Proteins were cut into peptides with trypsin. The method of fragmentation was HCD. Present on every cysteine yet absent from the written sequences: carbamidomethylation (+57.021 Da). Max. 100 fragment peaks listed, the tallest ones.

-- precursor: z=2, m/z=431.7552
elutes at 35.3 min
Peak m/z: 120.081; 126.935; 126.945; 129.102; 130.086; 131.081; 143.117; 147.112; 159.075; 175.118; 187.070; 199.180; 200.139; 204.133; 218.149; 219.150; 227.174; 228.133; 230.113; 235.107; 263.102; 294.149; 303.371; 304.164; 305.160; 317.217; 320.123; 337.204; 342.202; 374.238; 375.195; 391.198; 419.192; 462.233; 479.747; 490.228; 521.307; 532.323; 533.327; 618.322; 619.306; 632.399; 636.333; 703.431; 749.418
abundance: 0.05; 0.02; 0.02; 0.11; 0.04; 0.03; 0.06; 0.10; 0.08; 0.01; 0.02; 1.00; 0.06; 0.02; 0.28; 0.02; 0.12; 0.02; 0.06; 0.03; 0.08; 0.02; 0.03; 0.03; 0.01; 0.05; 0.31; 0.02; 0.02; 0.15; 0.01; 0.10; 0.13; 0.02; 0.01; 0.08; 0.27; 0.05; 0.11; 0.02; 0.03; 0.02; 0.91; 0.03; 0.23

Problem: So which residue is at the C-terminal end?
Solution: Lysine, written K.

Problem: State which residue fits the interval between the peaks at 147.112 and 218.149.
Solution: The distance between the peaks is 71.037, which fits the residue mass of alanine (A), 71.037.

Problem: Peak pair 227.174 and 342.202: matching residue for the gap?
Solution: The gap equals 115.028 and corresponds to aspartate (D), which has a residue mass of 115.027.

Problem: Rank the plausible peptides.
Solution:
* LIDFGVAK (prob. 0.99)

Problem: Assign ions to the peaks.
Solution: 120.081 imm F, 129.102 y1-H2O+, 130.086 y1-NH3+, 147.112 y1+, 199.180 a2+, 200.139 y2-H2O+, 218.149 y2+, 219.150 y2+ M+1, 227.174 b2+, 228.133 GVA internal, 235.107 DF-CO internal, 263.102 DF internal, 304.164 FGV internal, 317.217 y3+, 320.123 DFG internal, 342.202 b3+, 374.238 y4+, 419.192 DFGV internal, 521.307 y5+, 618.322 y6-H2O+, 619.306 y6-NH3+, 636.333 y6+, 749.418 y7+